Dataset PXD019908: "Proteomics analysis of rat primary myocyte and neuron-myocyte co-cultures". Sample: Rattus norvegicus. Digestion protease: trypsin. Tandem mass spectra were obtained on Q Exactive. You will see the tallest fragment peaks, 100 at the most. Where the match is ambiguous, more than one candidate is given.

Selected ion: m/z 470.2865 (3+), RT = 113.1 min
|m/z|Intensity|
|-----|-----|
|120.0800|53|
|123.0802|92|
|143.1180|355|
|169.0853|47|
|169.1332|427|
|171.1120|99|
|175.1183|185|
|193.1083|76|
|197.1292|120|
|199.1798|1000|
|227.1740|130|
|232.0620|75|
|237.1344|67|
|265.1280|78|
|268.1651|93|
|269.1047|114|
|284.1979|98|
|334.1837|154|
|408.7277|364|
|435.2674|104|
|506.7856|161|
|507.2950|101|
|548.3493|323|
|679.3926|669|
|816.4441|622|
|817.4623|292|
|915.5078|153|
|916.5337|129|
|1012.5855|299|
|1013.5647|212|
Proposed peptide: LIGLPVHMLFLR - confident, 99%
Monoisotopic mass: 1407.8424 Da
Precursor error: -3.4 ppm
Bond coverage: 9 of 11
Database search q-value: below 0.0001
Stretches of unproven order: F10-L11
Fragment matches: y1 (175.1183); y3 (435.2674); y4 (548.3493); y5 (679.3926); y6 (816.4441); y6^2 (408.7277); y7 (915.5078); y8 (1012.5855); y8^2 (506.7856); b2 (227.1740); b3 (284.1979); a2 (199.1798); int. IG-28 (143.1180); int. IG (171.1120); int. VH (237.1344); int. GLP (268.1651); int. HM (269.1047); int. PVH (334.1837); imm. F (120.0800)